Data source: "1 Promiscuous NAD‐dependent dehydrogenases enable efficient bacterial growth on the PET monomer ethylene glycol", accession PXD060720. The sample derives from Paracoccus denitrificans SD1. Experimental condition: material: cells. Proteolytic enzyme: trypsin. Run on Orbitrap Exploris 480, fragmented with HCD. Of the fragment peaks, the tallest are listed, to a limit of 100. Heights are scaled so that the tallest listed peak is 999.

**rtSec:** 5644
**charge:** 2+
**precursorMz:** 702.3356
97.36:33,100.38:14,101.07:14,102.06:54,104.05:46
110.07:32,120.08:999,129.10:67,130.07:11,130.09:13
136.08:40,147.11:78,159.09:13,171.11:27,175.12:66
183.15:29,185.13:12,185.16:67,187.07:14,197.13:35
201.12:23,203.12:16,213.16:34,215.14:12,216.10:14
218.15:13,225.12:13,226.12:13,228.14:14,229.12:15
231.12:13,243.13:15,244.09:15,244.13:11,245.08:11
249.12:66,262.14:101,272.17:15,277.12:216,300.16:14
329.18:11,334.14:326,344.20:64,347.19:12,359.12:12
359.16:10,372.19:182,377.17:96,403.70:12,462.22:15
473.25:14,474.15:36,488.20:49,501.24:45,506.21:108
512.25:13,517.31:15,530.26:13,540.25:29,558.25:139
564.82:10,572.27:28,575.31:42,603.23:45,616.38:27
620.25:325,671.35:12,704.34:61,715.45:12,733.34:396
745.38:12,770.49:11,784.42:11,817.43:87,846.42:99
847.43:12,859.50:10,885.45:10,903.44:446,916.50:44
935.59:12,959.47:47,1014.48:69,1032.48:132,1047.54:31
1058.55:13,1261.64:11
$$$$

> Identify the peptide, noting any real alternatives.
(pyro)-QLFEGLLNEDDK [0.99]

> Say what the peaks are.
101.07 (Q immonium), 102.06 (E immonium), 120.08 (F immonium), 129.10 (y1-H2O), 130.09 (y1-NH3), 147.11 (y1), 171.11 (int(GL)), 187.07 (int(EG)), 197.13 (a2), 216.10 (int(NE-CO)), 225.12 (b2), 228.14 (int(LN)), 244.09 (int(NE)), 244.13 (y2-H2O), 245.08 (int(ED)), 249.12 (int(FE-CO)), 262.14 (y2), 277.12 (int(FE)), 300.16 (int(EGL)), 334.14 (int(FEG)), 344.20 (a3), 359.12 (int(NED)), 359.16 (y3-H2O), 372.19 (b3), 377.17 (y3), 474.15 (int(NEDD)), 488.20 (y4-H2O), 501.24 (b4), 506.21 (y4), 530.26 (a5), 540.25 (b5-H2O), 558.25 (b5), 603.23 (y5-NH3), 620.25 (y5), 671.35 (b6), 733.34 (y6), 784.42 (b7), 846.42 (y7), 903.44 (y8), 1014.48 (y9-H2O), 1032.48 (y9)

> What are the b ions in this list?
b2, b3, b4, b5, b6 and b7.

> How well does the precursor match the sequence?
The m/z should be 702.3381 in theory, so the error is -3.5 ppm.